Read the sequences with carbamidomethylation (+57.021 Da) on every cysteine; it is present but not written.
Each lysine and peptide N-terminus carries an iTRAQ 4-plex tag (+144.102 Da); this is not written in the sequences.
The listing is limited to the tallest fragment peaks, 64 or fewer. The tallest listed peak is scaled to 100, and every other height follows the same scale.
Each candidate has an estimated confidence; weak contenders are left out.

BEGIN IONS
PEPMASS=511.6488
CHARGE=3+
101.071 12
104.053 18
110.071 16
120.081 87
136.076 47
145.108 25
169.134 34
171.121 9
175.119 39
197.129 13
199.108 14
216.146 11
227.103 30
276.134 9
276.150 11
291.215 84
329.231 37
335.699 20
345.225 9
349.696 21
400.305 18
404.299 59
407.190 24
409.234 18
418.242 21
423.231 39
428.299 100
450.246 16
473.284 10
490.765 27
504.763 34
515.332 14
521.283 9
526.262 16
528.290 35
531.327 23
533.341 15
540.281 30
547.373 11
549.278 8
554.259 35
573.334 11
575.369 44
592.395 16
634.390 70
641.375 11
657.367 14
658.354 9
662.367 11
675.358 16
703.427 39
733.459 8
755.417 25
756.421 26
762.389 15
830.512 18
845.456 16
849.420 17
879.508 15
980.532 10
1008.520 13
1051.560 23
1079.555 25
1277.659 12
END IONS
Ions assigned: 291.215: y1 +K | 404.299: y2 +L | 533.341: y3 +E | 634.390: y4 +T | 733.459: y5 +V | 830.512: y6 +P | 216.146: b1 +A | 329.231: b2 +L | 428.299: b3 +V | 575.369: b4 +F | 703.427: b5 +Q | 515.332: y3-18 | 400.305: a3 | 547.373: a4 | 101.071: Q immonium | 120.081: F immonium | 145.108: whole tag
Possible sequences:
- ALVFQPVTELK [0.99]
Mods: only the fixed ones
Precursor error: +1.8 ppm
Intensity explained: 41%
Backbone bonds with an ion: 10 of 10
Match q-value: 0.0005
From protein: ATP-dependent 6-phosphofructokinase, muscle type (Pfkm, P47857)
Protein positions: 717-727
Taxon: Mus musculus
Neutral mass: 1531.925 Da
Order not fixed by the main ion series: none

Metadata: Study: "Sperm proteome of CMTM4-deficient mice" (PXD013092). Organism(s): Mus musculus. Recorded for this sample: material: sperm; itraq mix: Cmtm4 knockout and wild type. The protease here was trypsin. Note that the instrument was Q Exactive.